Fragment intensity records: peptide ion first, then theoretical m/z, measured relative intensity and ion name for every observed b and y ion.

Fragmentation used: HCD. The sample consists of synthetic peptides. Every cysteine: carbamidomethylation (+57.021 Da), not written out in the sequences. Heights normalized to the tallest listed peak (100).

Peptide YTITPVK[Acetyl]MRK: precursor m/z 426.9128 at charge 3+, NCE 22
147.113/1 y1
265.118/21 b2
400.744/55 y6 2+
434.254/2 y3
451.268/50 y7 2+
507.810/100 y8 2+
558.334/78 y9 2+
604.360/5 y4
703.428/1 y5
800.481/22 y6
901.529/5 y7

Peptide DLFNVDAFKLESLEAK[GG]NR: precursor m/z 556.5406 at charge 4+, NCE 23
229.118/25 b2
289.162/2 y2
301.672/2 y4 2+
366.193/2 y5 2+
376.187/2 b3
422.735/2 y6 2+
466.251/2 y7 2+
531.300/7 y3
545.621/4 y13 3+
578.644/6 y14 3+
602.337/10 y4
616.659/21 y15 3+
651.362/2 y10 2+
665.681/100 y16 3+
703.376/1 y17 3+
724.896/3 y11 2+
731.379/8 y5
760.415/4 y12 2+
817.928/27 y13 2+
867.463/16 y14 2+
924.484/3 y15 2+
931.496/2 y7

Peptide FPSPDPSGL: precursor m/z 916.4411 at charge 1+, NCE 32
189.123/1 y2
245.128/17 b2
276.155/5 y3
332.160/16 b3
373.208/100 y4
429.213/4 b4
488.235/12 y5
544.240/64 b5
585.288/66 y6
672.320/16 y7
728.325/5 b7
769.373/21 y8
785.346/4 b8

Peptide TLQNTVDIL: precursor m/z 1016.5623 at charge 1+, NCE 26
215.139/6 b2
343.198/26 b3
457.241/28 b4
558.288/52 b5
657.357/45 b6
674.372/7 y6
772.384/100 b7
802.430/12 y7
885.468/58 b8

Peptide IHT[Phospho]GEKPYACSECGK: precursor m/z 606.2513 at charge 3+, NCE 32
147.113/11 y1
204.134/15 y2
251.150/100 b2
364.165/26 y3
370.639/5 y6 2+
422.192/4 b7 2+
432.164/4 b3
493.208/4 y4
503.723/5 b8 2+
536.215/69 y9 2+
539.242/7 b9 2+
580.240/24 y5
600.263/27 y10 2+
618.228/9 b5
693.295/30 y12 2+
740.270/34 y6
746.323/8 b6
783.802/11 y13 2+
811.307/47 y7
852.331/8 y14 2+
974.371/23 y8
1071.423/53 y9
1199.518/4 y10

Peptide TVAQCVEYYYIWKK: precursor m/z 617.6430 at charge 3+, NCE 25
147.113/3 y1
201.123/37 b2
272.160/4 b3
275.208/3 y2
461.287/6 y3
532.284/2 y7 2+
560.250/1 b5
574.371/3 y4
646.340/2 y9 2+
726.355/16 y10 2+
737.434/5 y5
790.384/9 y11 2+
825.903/100 y12 2+
875.437/4 y13 2+
900.498/4 y6
1063.561/5 y7
1192.604/5 y8
1291.672/2 y9
1451.703/4 y10